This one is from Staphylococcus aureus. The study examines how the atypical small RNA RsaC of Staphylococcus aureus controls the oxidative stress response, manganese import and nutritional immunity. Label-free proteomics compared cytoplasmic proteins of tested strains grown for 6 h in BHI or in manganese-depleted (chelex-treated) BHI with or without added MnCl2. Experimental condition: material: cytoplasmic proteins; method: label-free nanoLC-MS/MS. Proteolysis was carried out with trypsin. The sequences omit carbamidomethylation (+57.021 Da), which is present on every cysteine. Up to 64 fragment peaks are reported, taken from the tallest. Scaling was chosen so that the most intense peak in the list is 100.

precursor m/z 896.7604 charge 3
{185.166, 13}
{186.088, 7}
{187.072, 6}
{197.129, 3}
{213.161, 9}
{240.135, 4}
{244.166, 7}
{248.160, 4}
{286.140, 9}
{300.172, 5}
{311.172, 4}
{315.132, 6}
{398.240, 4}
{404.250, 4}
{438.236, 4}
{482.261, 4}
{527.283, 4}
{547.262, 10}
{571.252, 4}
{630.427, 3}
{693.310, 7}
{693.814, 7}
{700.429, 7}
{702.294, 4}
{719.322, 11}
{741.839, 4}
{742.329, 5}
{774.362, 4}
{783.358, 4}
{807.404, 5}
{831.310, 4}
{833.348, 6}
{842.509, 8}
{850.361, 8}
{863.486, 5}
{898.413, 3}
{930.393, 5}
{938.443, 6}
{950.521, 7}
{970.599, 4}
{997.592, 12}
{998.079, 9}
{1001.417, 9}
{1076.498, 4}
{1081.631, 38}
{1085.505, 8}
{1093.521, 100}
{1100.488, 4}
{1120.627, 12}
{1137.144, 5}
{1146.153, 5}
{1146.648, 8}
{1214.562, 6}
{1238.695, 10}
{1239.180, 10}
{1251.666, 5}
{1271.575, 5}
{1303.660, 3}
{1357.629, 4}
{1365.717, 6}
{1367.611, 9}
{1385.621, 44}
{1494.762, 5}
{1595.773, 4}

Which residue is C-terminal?
K = lysine.

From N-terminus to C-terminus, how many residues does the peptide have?
It has 24 residues.

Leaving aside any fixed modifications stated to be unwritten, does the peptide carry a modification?
None to report.

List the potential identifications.
EGVVAVDHMFEGNPIPVNYNMMPK - 0.99

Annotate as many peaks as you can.
b2 (187.072), PV internal (197.129), y2 (244.166), b3 (286.140), PVN internal (311.172), b5-H2O (438.236), y9²⁺ (547.262), b13²⁺ (693.310), b13²⁺ 13C (693.814), PVNYNM internal (719.322), b14²⁺ (741.839), y6 (783.358), b8 (807.404), b9 (938.443), y9-NH3 (1076.498), b10 (1085.505), y9 (1093.521), b11 (1214.562), b12 (1271.575), y11 (1303.660), a13 (1357.629), b13-H2O (1367.611), b13 (1385.621), b15 (1595.773)

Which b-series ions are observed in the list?
b2, b3, b8, b9, b10, b11, b12, b13, b14 and b15.

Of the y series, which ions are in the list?
y2, y6, y9 and y11.